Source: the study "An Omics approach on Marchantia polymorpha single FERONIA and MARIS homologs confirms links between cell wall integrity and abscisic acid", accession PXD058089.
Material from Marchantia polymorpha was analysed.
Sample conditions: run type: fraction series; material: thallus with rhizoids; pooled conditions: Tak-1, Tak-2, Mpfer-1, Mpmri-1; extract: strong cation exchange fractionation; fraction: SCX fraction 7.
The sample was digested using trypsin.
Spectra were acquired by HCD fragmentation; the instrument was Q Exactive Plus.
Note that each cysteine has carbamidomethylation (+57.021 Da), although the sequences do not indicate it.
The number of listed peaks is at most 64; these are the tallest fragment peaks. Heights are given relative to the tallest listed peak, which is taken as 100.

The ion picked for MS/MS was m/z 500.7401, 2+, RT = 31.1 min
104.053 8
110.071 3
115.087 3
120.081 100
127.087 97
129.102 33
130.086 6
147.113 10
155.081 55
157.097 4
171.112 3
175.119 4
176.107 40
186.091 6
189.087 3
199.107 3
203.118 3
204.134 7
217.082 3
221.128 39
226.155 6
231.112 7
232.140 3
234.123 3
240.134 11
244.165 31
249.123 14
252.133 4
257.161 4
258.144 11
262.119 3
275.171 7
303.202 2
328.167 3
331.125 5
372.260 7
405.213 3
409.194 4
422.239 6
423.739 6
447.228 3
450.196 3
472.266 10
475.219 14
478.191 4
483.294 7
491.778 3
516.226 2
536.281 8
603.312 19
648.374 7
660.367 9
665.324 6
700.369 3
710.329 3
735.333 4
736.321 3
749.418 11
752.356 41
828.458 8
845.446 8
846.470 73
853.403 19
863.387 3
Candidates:
#1 FTSENFQK, confident, 99%
Modified residues: none
Error: -0.5 ppm
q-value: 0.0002
Source protein: NADP-dependent oxidoreductase domain-containing protein (AXG93_2789s1170, A0A176W814)
Location: 231-238
Species: Marchantia polymorpha
Peak annotations:
147.113 y(1)
275.171 y(2)
422.239 y(3)
536.281 y(4)
665.324 y(5)
752.356 y(6)
853.403 y(7)
249.123 b(2)
129.102 y(1)-H2O
130.086 y(1)-NH3
257.161 y(2)-H2O
258.144 y(2)-NH3
405.213 y(3)-NH3
735.333 y(6)-NH3
231.112 b(2)-H2O
221.128 a(2)
331.125 internal SEN
478.191 internal SENF
120.081 immonium F